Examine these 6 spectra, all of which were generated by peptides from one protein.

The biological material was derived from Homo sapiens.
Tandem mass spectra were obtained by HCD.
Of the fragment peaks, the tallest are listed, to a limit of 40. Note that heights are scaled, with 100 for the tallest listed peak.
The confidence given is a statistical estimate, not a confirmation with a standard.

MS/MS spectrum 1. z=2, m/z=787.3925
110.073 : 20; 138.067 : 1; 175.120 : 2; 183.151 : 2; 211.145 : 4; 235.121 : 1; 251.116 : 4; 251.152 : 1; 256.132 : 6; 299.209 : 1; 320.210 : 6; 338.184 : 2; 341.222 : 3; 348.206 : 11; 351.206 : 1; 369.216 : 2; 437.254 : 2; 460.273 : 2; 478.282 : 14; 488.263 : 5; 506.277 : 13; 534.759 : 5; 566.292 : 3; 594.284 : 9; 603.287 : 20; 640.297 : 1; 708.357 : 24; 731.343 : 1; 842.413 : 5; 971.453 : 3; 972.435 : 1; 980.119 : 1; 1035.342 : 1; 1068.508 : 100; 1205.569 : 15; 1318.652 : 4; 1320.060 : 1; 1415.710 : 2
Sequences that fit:
* SAPLHPEFEEVYR: almost certain
Matched peaks:
110.073 : 20 [H immonium]; 138.067 : 1 [n/a]; 175.120 : 2 [y1]; 183.151 : 2 [int(PL-28)]; 211.145 : 4 [int(PL)]; 235.121 : 1 [int(HP)]; 251.116 : 4 [n/a]; 251.152 : 1 [int(LH)]; 256.132 : 6 [b3]; 299.209 : 1 [n/a]; 320.210 : 6 [n/a]; 338.184 : 2 [y2]; 341.222 : 3 [a4]; 348.206 : 11 [int(PLH)]; 351.206 : 1 [b4-18]; 369.216 : 2 [b4]; 437.254 : 2 [y3]; 460.273 : 2 [n/a]; 478.282 : 14 [a5]; 488.263 : 5 [b5-18]; 506.277 : 13 [b5]; 534.759 : 5 [y8^2]; 566.292 : 3 [y4]; 594.284 : 9 [y9-18^2]; 603.287 : 20 [y9^2]; 640.297 : 1 [n/a]; 708.357 : 24 [y11^2]; 731.343 : 1 [n/a]; 842.413 : 5 [y6]; 971.453 : 3 [y7]; 972.435 : 1 [n/a]; 980.119 : 1 [n/a]; 1035.342 : 1 [n/a]; 1068.508 : 100 [y8]; 1205.569 : 15 [y9]; 1318.652 : 4 [y10]; 1320.060 : 1 [n/a]; 1415.710 : 2 [y11]

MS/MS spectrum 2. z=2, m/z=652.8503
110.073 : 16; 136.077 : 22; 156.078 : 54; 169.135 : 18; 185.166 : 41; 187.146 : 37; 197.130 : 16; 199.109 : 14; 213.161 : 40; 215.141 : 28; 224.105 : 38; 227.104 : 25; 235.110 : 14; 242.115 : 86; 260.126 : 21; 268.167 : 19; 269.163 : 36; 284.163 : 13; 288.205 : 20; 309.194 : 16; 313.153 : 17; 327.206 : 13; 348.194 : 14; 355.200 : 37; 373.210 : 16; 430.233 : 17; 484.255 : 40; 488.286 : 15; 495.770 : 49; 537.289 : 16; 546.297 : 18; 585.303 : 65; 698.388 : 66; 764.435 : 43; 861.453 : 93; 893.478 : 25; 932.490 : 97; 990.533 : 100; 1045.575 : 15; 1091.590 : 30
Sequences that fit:
* ASTIAYLTSQLH: almost certain
Matched peaks:
110.073 : 16 [H immonium]; 136.077 : 22 [Y immonium]; 156.078 : 54 [y1]; 169.135 : 18 [n/a]; 185.166 : 41 [n/a]; 187.146 : 37 [int(TI-28)]; 197.130 : 16 [int(TI-18)]; 199.109 : 14 [n/a]; 213.161 : 40 [n/a]; 215.141 : 28 [int(TI)]; 224.105 : 38 [n/a]; 227.104 : 25 [n/a]; 235.110 : 14 [int(AY)]; 242.115 : 86 [b3-18]; 260.126 : 21 [b3]; 268.167 : 19 [n/a]; 269.163 : 36 [y2]; 284.163 : 13 [n/a]; 288.205 : 20 [n/a]; 309.194 : 16 [n/a]; 313.153 : 17 [n/a]; 327.206 : 13 [n/a]; 348.194 : 14 [int(IAY)]; 355.200 : 37 [b4-18]; 373.210 : 16 [b4]; 430.233 : 17 [int(LTSQ)]; 484.255 : 40 [y4]; 488.286 : 15 [n/a]; 495.770 : 49 [n/a]; 537.289 : 16 [n/a]; 546.297 : 18 [n/a]; 585.303 : 65 [y5]; 698.388 : 66 [y6]; 764.435 : 43 [n/a]; 861.453 : 93 [y7]; 893.478 : 25 [n/a]; 932.490 : 97 [y8]; 990.533 : 100 [n/a]; 1045.575 : 15 [y9]; 1091.590 : 30 [n/a]

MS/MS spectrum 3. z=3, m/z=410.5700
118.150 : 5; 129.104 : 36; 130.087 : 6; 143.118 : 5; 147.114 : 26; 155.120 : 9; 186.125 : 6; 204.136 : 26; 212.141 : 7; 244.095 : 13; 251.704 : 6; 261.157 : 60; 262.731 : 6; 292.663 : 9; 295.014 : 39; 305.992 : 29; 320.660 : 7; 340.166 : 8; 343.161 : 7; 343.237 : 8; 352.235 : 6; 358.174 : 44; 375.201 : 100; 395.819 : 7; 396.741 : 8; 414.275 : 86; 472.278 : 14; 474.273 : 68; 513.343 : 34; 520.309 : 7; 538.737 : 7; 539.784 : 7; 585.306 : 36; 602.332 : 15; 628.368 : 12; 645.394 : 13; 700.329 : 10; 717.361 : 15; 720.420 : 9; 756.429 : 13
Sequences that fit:
* KTLAVDQVNGGK: almost certain
Matched peaks:
118.150 : 5 [n/a]; 129.104 : 36 [y1-18]; 130.087 : 6 [y1-17]; 143.118 : 5 [n/a]; 147.114 : 26 [y1]; 155.120 : 9 [n/a]; 186.125 : 6 [y2-18]; 204.136 : 26 [y2]; 212.141 : 7 [b2-18]; 244.095 : 13 [int(DQ)]; 251.704 : 6 [n/a]; 261.157 : 60 [y3]; 262.731 : 6 [n/a]; 292.663 : 9 [n/a]; 295.014 : 39 [n/a]; 305.992 : 29 [n/a]; 320.660 : 7 [n/a]; 340.166 : 8 [n/a]; 343.161 : 7 [int(VDQ)]; 343.237 : 8 [b3]; 352.235 : 6 [n/a]; 358.174 : 44 [y4-17]; 375.201 : 100 [y4]; 395.819 : 7 [n/a]; 396.741 : 8 [n/a]; 414.275 : 86 [b4]; 472.278 : 14 [n/a]; 474.273 : 68 [y5]; 513.343 : 34 [b5]; 520.309 : 7 [n/a]; 538.737 : 7 [n/a]; 539.784 : 7 [n/a]; 585.306 : 36 [y6-17]; 602.332 : 15 [y6]; 628.368 : 12 [b6]; 645.394 : 13 [n/a]; 700.329 : 10 [y7-17]; 717.361 : 15 [y7]; 720.420 : 9 [n/a]; 756.429 : 13 [b7]

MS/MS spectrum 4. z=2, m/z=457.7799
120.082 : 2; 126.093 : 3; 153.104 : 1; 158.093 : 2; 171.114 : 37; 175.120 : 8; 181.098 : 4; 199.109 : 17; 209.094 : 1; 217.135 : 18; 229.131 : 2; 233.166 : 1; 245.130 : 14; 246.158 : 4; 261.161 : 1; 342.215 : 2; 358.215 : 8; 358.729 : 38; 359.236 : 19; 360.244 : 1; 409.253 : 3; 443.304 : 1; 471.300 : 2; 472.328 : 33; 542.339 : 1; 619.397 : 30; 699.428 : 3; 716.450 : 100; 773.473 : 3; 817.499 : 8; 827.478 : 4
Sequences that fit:
* PTPFLLAR: almost certain
Matched peaks:
120.082 : 2 [F immonium]; 126.093 : 3 [n/a]; 153.104 : 1 [n/a]; 158.093 : 2 [y1-17]; 171.114 : 37 [a2]; 175.120 : 8 [y1]; 181.098 : 4 [b2-18]; 199.109 : 17 [b2]; 209.094 : 1 [n/a]; 217.135 : 18 [int(PF-28)]; 229.131 : 2 [y2-17]; 233.166 : 1 [int(FL-28)]; 245.130 : 14 [int(PF)]; 246.158 : 4 [y2]; 261.161 : 1 [int(FL)]; 342.215 : 2 [y3-17]; 358.215 : 8 [int(PFL)]; 358.729 : 38 [y6^2]; 359.236 : 19 [n/a]; 360.244 : 1 [n/a]; 409.253 : 3 [y7^2]; 443.304 : 1 [n/a]; 471.300 : 2 [int(PFLL)]; 472.328 : 33 [y4]; 542.339 : 1 [int(PFLLA)]; 619.397 : 30 [y5]; 699.428 : 3 [y6-17]; 716.450 : 100 [y6]; 773.473 : 3 [n/a]; 817.499 : 8 [y7]; 827.478 : 4 [n/a]

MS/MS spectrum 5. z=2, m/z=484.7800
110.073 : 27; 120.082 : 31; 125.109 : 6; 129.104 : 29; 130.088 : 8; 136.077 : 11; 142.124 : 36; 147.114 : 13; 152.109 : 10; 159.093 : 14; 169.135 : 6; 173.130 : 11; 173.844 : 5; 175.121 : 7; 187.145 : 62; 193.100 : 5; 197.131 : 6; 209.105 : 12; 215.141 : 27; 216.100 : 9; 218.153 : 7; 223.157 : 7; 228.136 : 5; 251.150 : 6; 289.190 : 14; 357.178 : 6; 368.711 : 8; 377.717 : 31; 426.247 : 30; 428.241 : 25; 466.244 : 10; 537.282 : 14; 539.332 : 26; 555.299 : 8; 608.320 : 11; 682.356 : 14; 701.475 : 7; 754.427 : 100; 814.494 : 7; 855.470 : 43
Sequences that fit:
* LTSQLHAAK: highly likely
Matched peaks:
110.073 : 27 [H immonium]; 120.082 : 31 [n/a]; 125.109 : 6 [n/a]; 129.104 : 29 [y1-18]; 130.088 : 8 [y1-17]; 136.077 : 11 [n/a]; 142.124 : 36 [n/a]; 147.114 : 13 [y1]; 152.109 : 10 [n/a]; 159.093 : 14 [n/a]; 169.135 : 6 [n/a]; 173.130 : 11 [n/a]; 173.844 : 5 [n/a]; 175.121 : 7 [n/a]; 187.145 : 62 [a2]; 193.100 : 5 [n/a]; 197.131 : 6 [b2-18]; 209.105 : 12 [int(HA)]; 215.141 : 27 [b2]; 216.100 : 9 [int(SQ)]; 218.153 : 7 [y2]; 223.157 : 7 [int(LH-28)]; 228.136 : 5 [n/a]; 251.150 : 6 [int(LH)]; 289.190 : 14 [y3]; 357.178 : 6 [n/a]; 368.711 : 8 [y7-18^2]; 377.717 : 31 [y7^2]; 426.247 : 30 [y4]; 428.241 : 25 [y8^2]; 466.244 : 10 [int(SQLH)]; 537.282 : 14 [n/a]; 539.332 : 26 [y5]; 555.299 : 8 [n/a]; 608.320 : 11 [n/a]; 682.356 : 14 [n/a]; 701.475 : 7 [n/a]; 754.427 : 100 [y7]; 814.494 : 7 [n/a]; 855.470 : 43 [y8]

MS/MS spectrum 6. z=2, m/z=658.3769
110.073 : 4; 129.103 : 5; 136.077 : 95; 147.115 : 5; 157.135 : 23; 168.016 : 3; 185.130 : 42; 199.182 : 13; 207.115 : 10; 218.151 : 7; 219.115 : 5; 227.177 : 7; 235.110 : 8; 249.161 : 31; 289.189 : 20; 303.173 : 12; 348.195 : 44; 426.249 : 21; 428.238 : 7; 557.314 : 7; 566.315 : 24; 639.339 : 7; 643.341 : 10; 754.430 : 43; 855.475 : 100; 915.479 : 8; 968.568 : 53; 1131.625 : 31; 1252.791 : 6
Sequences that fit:
* IAYLTSQLHAAK: almost certain
Matched peaks:
110.073 : 4 [H immonium]; 129.103 : 5 [y1-18]; 136.077 : 95 [Y immonium]; 147.115 : 5 [y1]; 157.135 : 23 [a2]; 168.016 : 3 [n/a]; 185.130 : 42 [b2]; 199.182 : 13 [n/a]; 207.115 : 10 [int(AY-28)]; 218.151 : 7 [y2]; 219.115 : 5 [n/a]; 227.177 : 7 [n/a]; 235.110 : 8 [int(AY)]; 249.161 : 31 [n/a]; 289.189 : 20 [y3]; 303.173 : 12 [n/a]; 348.195 : 44 [b3]; 426.249 : 21 [y4]; 428.238 : 7 [y8^2]; 557.314 : 7 [y10-18^2]; 566.315 : 24 [y10^2]; 639.339 : 7 [n/a]; 643.341 : 10 [n/a]; 754.430 : 43 [y7]; 855.475 : 100 [y8]; 915.479 : 8 [n/a]; 968.568 : 53 [y9]; 1131.625 : 31 [y10]; 1252.791 : 6 [n/a]

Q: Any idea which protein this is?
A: Coiled-coil domain-containing protein 92 (CCDC92, Q53HC0).

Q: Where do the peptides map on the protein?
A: ASTIAYLTSQLH (152-163), IAYLTSQLHAAK (155-166), LTSQLHAAK (158-166), SAPLHPEFEEVYR (211-223), PTPFLLAR (243-250), KTLAVDQVNGGK (308-319).

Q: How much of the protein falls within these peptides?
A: That is 48 of 331 residues, so 15%.